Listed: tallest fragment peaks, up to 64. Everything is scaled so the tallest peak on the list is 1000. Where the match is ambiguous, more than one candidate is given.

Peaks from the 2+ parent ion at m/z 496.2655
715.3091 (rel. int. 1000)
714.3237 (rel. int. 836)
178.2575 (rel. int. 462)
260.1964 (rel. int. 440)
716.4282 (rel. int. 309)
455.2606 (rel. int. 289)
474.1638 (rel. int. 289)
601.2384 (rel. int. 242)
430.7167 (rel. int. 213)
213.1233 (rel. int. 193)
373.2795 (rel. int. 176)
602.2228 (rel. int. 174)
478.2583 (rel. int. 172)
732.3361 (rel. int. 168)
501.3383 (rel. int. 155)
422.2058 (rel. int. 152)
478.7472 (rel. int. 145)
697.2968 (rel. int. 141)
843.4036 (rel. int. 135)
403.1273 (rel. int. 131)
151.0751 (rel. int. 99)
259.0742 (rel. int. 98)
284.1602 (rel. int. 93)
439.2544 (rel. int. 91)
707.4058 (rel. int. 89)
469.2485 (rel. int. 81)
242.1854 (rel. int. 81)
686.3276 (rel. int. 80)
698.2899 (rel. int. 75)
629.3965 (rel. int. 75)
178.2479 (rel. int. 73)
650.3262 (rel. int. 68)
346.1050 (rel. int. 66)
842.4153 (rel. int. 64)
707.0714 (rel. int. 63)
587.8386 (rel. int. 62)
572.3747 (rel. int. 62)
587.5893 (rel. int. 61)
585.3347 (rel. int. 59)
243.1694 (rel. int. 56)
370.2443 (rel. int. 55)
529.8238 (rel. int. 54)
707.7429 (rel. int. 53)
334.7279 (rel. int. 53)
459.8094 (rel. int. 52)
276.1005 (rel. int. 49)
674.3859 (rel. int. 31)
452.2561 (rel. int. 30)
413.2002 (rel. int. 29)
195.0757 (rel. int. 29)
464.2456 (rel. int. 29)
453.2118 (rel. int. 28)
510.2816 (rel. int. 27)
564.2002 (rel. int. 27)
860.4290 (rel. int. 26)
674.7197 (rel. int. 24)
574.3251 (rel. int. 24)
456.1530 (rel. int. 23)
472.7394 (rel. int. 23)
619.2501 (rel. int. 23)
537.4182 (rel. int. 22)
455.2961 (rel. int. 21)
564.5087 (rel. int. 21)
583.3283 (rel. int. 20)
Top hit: QM(ox)SGAQIKI (very high, 99%)
Modifications: oxidation on M2
Molecular formula: C41H74N12O14S
Intensity explained: 63%
Cleavages seen: 7 of 8
Stretches of unproven order: Q1-M2
Marked peaks:
y2 260.1964
y3 373.2795
y4 501.3383
y5 572.3747
y6 629.3965
y7 716.4282
b2 276.1005
b6 619.2501
b7 732.3361
b8 860.4290
b8++ 430.7167
y2-H2O 242.1854
y2-NH3 243.1694
b2-NH3 259.0742
b3-NH3 346.1050
b4-NH3 403.1273
b5-NH3 474.1638
b6-H2O 601.2384
b6-NH3 602.2228
b7-H2O 714.3237
b7-NH3 715.3091
b8-H2O 842.4153
b8-NH3 843.4036
b8-NH3++ 422.2058
QIK internal 370.2443

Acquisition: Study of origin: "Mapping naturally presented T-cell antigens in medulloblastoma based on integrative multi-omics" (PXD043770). The sample material stems from Homo sapiens. Recorded for this sample: material: brain tumor tissue; clinical group: medulloblastoma; extract: HLA class I immunoprecipitation (W6/32). These peptides were analyzed without prior protease digestion. These are CID spectra acquired on Orbitrap Fusion Lumos.